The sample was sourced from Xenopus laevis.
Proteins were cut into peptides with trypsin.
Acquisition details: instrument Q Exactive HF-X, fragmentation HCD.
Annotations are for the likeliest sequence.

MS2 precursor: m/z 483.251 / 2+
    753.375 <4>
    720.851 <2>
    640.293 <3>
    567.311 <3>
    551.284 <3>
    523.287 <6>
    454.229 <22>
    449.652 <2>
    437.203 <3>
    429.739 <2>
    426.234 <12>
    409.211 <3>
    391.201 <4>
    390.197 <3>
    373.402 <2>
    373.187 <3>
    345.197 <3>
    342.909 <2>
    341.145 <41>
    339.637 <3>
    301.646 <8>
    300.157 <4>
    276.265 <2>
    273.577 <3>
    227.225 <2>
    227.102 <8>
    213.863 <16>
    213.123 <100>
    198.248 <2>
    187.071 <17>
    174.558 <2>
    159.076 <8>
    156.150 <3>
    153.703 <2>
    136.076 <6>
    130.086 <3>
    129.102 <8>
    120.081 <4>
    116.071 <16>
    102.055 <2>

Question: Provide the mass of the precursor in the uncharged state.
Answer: Multiplying (m/z − 1.00728) by 2 gives a neutral mass of 964.487 Da.

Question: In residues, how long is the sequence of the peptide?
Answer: Residue count: 9.

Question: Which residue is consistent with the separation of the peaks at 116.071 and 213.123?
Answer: A residue mass of 97.053, that of proline (P), matches the observed gap of 97.052.

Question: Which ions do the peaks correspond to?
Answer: 116.071: y1 +P, 213.123: y2 +P, 187.071: b2 +DA, 300.157: b3 +I, 640.293: b6 +PEN, 753.375: b7 +L, 551.284: y5-18, 159.076: a2, 227.102: int(PE), 341.145: int(PEN), 454.229: int(IPEN), 102.055: imm E

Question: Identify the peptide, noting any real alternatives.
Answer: {"DAIPENLPP": "98%"}